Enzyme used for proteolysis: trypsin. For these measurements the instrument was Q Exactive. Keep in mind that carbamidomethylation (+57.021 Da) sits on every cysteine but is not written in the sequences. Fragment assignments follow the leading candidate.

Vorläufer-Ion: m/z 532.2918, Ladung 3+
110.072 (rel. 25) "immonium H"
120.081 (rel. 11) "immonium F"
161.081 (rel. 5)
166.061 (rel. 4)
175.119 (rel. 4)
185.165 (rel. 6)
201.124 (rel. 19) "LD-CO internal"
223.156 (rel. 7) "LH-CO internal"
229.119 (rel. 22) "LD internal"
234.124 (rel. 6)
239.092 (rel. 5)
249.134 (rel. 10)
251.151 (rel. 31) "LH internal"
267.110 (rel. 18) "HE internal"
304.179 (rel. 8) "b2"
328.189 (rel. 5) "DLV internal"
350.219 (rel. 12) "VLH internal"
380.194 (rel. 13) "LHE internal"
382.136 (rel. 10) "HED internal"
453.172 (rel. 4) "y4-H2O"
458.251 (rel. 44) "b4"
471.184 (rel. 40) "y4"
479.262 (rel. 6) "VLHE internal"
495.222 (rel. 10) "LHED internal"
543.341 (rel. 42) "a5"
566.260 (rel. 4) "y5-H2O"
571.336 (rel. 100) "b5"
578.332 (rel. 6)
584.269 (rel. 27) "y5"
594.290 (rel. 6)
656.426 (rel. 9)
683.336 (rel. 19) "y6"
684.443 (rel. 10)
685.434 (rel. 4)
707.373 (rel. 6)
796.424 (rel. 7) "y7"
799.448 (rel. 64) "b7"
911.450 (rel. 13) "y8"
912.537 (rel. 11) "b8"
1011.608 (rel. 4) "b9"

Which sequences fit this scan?
RFPGLLDLVLHEDA
Match probability: 99%

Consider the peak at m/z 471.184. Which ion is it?
m/z 471.184 is assigned as y4, that is, the last 4 residues (HEDA), charge 1+.

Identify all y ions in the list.
y4, y5, y6, y7 and y8.

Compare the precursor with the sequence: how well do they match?
A theoretical m/z of 532.2911 puts the error at +1.3 ppm.

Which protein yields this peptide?
ArsR-family transcriptional regulator (FRAAL3735, Q0RJD4), residues 105 to 118.